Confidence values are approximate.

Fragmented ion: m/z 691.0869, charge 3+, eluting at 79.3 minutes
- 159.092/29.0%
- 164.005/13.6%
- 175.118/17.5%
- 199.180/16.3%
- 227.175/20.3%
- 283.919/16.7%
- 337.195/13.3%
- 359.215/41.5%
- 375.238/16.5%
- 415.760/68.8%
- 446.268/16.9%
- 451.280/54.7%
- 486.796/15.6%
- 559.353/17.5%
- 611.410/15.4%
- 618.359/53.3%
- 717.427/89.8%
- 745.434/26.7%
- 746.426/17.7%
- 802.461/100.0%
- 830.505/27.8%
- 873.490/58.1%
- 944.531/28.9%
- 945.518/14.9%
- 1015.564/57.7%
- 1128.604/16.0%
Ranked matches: {"LLPPPAALAVLAAAGWIALSR": 0.99}
Formula: C99H163N25O23 | Calculated mass: 2070.2354 Da | Bonds covered: 10 of 20 | Organism: Homo sapiens | Neutral mass: 2070.239 Da | Residues whose order the peaks leave open: P3-L11, L19-S20
Identified fragments: [(159.09, "Imm-W"), (175.12, "y1"), (199.18, "a2"), (227.18, "b2"), (375.24, "y3"), (446.27, "y4"), (559.35, "y5"), (745.43, "y6"), (802.46, "y7"), (873.49, "y8"), (944.53, "y9"), (1015.56, "y10")]

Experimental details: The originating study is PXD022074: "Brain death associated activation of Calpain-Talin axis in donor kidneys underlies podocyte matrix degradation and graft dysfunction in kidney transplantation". The analysed material came from Homo sapiens. The sample: run type: fraction series; material: kidney cortex biopsy, pooled; fraction: gel slice 16. The digest was prepared with trypsin. The mass spectrometer was Q Exactive HF.